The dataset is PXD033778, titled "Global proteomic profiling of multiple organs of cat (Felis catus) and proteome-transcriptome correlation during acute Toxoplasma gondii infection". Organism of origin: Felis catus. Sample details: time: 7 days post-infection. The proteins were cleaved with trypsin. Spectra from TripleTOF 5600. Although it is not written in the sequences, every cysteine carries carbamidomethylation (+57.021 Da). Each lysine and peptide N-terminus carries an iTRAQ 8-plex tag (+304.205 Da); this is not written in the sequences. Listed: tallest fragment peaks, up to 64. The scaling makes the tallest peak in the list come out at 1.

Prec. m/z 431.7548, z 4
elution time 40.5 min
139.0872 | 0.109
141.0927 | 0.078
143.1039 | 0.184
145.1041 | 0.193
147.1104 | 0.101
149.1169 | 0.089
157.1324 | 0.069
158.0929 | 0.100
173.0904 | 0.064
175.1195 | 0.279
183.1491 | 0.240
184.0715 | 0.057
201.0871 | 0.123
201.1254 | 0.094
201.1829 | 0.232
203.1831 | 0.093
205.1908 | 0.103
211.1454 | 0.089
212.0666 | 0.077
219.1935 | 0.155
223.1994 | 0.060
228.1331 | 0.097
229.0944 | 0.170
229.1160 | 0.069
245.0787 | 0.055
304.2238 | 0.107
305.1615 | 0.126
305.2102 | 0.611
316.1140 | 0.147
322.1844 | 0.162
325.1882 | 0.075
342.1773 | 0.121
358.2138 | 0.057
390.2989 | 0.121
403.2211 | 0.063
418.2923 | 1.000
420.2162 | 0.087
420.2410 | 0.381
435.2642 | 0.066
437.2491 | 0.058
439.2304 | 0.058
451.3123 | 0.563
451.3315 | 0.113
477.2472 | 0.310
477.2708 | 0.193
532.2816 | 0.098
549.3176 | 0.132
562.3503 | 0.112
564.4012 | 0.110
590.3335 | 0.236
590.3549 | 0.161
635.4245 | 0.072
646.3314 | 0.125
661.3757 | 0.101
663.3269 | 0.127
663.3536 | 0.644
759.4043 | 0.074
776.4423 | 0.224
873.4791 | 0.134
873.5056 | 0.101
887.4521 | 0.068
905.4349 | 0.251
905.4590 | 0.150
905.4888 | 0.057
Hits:
1. DGLAEDLAALK (99%)
Modified residues: only the fixed ones; Chemical formula: C62[13C]14H130N18[15N]2O24; Theoretical neutral mass: 1722.9977 Da; Precursor error: -4.4 ppm; Bonds covered: 6 of 10; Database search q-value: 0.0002; Protein: Peripherin (PRPH, A0ABI7ZKE3); Protein positions: 221-231; Organism: Felis catus; Measured neutral mass: 1722.990 Da
Fragment matches: {"whole tag": 305.2102, "y1": 451.3123, "b1": 420.2410, "b3": 590.3549, "b6": 905.4590, "a3": 562.3503, "y2": 564.4012, "b4": 661.3757, "b6-H2O": 887.4521}